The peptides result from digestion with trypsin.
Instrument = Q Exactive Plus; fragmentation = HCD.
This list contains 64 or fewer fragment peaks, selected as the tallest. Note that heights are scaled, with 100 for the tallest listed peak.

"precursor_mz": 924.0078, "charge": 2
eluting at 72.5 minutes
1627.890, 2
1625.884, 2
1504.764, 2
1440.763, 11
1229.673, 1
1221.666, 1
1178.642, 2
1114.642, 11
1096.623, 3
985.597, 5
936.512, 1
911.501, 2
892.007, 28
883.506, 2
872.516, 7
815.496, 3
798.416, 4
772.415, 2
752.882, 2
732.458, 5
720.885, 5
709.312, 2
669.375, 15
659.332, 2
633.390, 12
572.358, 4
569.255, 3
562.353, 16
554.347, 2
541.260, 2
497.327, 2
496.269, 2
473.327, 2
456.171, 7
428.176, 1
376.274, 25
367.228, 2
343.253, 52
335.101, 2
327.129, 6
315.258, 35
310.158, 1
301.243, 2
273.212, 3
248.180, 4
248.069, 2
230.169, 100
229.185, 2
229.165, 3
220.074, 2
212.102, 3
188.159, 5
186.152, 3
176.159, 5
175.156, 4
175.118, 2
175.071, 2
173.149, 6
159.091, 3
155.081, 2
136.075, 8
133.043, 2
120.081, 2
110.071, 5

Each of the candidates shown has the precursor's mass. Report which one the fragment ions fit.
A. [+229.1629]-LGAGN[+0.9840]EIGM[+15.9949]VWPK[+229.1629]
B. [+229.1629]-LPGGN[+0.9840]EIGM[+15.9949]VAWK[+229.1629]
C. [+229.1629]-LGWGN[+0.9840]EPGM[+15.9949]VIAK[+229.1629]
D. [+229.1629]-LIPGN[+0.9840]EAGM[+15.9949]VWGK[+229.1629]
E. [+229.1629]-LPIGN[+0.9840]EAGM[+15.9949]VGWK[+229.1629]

B = [+229.1629]-LPGGN[+0.9840]EIGM[+15.9949]VAWK[+229.1629]. Looking at matched b and y ions, we get 6 for A, 14 for B, 4 for C, 4 for D and 5 for E.

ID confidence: 99%
Assignments:
230.169,cleaved tag
343.253,b1
315.258,a1
892.007,precursor-CH4SO²⁺
376.274,y1
562.353,y2
669.375,b5
633.390,y3
1440.763,y12-CH4SO
1114.642,y8-CH4SO
456.171,PGGN[+0.9840]E internal
872.516,y6-CH4SO
327.129,PGGN[+0.9840] internal
720.885,y12-CH4SO²⁺
732.458,y4
985.597,y7-CH4SO
798.416,b6
569.255,PGGN[+0.9840]EI internal
212.102,PGG internal
815.496,y5-CH4SO
159.091,imm(W)
752.882,y12²⁺
1504.764,y12
911.501,b7
497.327,b3
883.506,a7
1178.642,y8
554.347,b4
936.512,y6
1229.673,y9-CH4SO
1221.666,b11-CH4SO